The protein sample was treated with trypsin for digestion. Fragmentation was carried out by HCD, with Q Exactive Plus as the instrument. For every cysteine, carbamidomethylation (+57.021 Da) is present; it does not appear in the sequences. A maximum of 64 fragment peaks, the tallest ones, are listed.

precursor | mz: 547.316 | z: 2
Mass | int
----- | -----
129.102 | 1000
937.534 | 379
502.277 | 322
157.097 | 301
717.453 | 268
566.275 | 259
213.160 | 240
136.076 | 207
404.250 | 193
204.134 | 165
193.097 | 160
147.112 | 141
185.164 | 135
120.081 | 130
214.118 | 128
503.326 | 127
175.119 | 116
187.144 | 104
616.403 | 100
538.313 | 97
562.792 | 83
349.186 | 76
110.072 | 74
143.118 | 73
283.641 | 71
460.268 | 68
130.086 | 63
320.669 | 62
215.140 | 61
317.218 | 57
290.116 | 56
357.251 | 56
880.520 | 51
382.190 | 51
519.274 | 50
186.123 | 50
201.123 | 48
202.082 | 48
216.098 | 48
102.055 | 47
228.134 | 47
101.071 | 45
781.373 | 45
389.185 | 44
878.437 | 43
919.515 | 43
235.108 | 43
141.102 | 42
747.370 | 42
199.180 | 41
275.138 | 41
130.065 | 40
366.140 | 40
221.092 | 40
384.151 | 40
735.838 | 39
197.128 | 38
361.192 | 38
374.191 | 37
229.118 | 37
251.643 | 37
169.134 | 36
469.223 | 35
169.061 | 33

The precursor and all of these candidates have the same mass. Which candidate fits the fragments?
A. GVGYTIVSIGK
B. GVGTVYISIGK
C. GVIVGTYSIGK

Candidate A, GVGYTIVSIGK. Matched b and y ions stand at 10 for A, 8 for B and 6 for C.

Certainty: 99%
Ions assigned: {"a2": 129.102, "y9": 937.534, "b2": 157.097, "y7": 717.453, "internal IV": 213.160, "immonium Y": 136.076, "y4": 404.250, "y2": 204.134, "internal GY-CO": 193.097, "y1": 147.112, "internal IV-CO": 185.164, "b3": 214.118, "internal TI-CO": 187.144, "y6": 616.403, "precursor-H2O^2": 538.313, "y9-H2O^2": 460.268, "y1-NH3": 130.086, "internal TI": 215.140, "y3": 317.218, "y8": 880.520, "a3": 186.123, "internal SI": 201.123, "internal GY": 221.092, "internal TI-H2O": 197.128}